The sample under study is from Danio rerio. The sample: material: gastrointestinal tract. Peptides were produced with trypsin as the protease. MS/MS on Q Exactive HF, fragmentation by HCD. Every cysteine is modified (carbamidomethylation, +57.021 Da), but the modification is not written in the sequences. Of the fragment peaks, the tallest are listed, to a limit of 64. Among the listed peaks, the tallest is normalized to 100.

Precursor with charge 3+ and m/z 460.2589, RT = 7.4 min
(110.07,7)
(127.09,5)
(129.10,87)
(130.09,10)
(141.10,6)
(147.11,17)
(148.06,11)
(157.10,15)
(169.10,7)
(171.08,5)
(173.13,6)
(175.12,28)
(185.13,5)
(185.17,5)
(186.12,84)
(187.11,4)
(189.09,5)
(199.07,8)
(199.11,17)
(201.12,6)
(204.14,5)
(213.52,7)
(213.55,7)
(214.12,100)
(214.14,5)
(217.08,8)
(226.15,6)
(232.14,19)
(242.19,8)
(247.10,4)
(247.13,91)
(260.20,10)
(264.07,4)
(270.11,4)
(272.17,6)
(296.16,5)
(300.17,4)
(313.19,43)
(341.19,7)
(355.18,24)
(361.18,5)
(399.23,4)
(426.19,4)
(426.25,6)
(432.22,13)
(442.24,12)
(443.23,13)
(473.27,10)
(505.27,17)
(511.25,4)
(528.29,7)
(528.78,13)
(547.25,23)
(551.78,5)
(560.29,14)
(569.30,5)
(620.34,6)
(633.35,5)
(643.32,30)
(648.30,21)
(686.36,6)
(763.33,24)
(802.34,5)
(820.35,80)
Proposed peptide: IKQPDM[Oxidation]HRPIK
Estimated confidence: 0.90
Modified residues: oxidation on M6
Calculated mass: 1377.7551 Da
Intensity explained: 19%
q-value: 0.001
Species: Danio rerio
Ion assignments: y1-H2O 129.10, y1 147.11, y8^2 505.27, b9^2 560.29, y8-CH4SO^2 473.27, y1-NH3 130.09, y2 260.20, b2 242.19, imm(H) 110.07, b9-NH3^2 551.78, y10^2 633.35, y9^2 569.30, y6^2 399.23